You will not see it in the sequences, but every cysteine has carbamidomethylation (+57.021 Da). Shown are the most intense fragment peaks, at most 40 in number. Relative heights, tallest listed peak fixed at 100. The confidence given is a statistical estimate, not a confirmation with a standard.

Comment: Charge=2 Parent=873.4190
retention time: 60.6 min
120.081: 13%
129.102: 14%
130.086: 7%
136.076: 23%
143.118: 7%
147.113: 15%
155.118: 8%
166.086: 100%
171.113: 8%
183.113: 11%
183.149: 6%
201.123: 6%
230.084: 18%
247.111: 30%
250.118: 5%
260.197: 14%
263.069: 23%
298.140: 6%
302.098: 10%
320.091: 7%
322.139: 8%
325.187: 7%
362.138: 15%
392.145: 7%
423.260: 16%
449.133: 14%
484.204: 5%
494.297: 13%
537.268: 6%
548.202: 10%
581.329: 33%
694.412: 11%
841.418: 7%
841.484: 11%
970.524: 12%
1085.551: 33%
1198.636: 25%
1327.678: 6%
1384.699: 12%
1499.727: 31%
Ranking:
1) VM[+15.9949]DGEIDEFISAYLK (99%)
Precursor mass error: +0.3 ppm
Explained intensity: 73%
Bond coverage: 13 of 14
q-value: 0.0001
From protein: Peptide chain release factor 2 (prfB, L7VLT0)
Organism: Thermoclostridium stercorarium
Precursor neutral mass: 1744.823 Da
Residues the ladder does not order: V1-M2
Peak identities:
120.081: 13% (immonium F)
129.102: 14% (y(1)-H2O)
130.086: 7% (y(1)-NH3)
136.076: 23% (immonium Y)
143.118: 7% (?)
147.113: 15% (y(1))
155.118: 8% (?)
166.086: 100% (?)
171.113: 8% (?)
183.113: 11% (b(2)-CH4SO)
183.149: 6% (?)
201.123: 6% (internal IS)
230.084: 18% (?)
247.111: 30% (b(2))
250.118: 5% (?)
260.197: 14% (y(2))
263.069: 23% (internal M[+15.9949]D)
298.140: 6% (b(3)-CH4SO)
302.098: 10% (internal DGE)
320.091: 7% (internal M[+15.9949]DG)
322.139: 8% (internal SAY)
325.187: 7% (?)
362.138: 15% (b(3))
392.145: 7% (internal DEF)
423.260: 16% (y(3))
449.133: 14% (internal M[+15.9949]DGE)
484.204: 5% (b(5)-CH4SO)
494.297: 13% (y(4))
537.268: 6% (?)
548.202: 10% (b(5))
581.329: 33% (y(5))
694.412: 11% (y(6))
841.418: 7% (parent-CH4SO^2)
841.484: 11% (y(7))
970.524: 12% (y(8))
1085.551: 33% (y(9))
1198.636: 25% (y(10))
1327.678: 6% (y(11))
1384.699: 12% (y(12))
1499.727: 31% (y(13))

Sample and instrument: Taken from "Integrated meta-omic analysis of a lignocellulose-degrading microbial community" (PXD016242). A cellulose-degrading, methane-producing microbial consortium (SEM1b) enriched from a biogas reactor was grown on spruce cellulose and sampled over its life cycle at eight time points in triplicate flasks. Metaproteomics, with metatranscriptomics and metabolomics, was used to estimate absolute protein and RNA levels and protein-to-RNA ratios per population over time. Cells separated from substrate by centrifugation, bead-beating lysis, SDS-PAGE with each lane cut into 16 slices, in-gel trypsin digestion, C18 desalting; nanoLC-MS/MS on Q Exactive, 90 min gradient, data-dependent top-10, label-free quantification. Conditions of this sample: organism: SEM1b microbial consortium (Ruminiclostridium thermocellum, Coprothermobacter proteolyticus, Methanothermobacter thermautotrophicus and others); material: cells from culture; medium: spruce cellulose medium; time: 23 h. Peptides were generated by digestion with trypsin. The measurements used Q Exactive as the mass spectrometer and HCD for fragmentation.